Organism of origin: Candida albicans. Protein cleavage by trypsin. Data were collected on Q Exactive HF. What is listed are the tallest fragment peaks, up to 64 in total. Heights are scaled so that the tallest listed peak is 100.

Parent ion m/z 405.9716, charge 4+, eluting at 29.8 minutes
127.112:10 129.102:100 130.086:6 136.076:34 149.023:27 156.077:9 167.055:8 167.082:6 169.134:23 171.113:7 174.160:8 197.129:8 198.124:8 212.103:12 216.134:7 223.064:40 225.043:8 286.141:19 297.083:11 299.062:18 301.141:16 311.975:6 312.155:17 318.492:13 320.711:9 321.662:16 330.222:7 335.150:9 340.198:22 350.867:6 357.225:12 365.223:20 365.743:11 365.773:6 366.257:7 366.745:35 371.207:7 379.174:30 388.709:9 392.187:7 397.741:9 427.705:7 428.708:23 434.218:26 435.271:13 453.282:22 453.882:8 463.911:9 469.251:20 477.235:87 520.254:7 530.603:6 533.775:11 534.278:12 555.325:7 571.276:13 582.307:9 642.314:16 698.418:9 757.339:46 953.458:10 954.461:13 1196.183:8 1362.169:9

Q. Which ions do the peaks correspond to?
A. 198.124 = b2-H2O, 216.134 = b2, 286.141 = y4(2+), 312.155 = internal PVD, 318.492 = y8(3+), 321.662 = y5(2+), 335.150 = y2, 340.198 = internal KPN, 350.867 = b10(3+), 379.174 = y6(2+), 428.708 = y7(2+), 434.218 = y3, 453.282 = internal PNKL, 469.251 = y12(3+), 477.235 = y8(2+), 520.254 = internal PVDAH, 533.775 = y9(2+), 534.278 = y9(2+) M+1, 555.325 = b5, 571.276 = y4, 642.314 = y5, 757.339 = y6, 953.458 = y8

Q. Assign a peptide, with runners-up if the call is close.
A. SKPNKLPVDAHVC(+57.02)R 0.99

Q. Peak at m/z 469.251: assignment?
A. Peak at m/z 469.251, assigned y12(3+): the last 12 residues (PNKLPVDAHVCR), charge 3+.

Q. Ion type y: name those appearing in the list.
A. y2, y3, y4, y5, y6, y7, y8, y9 and y12.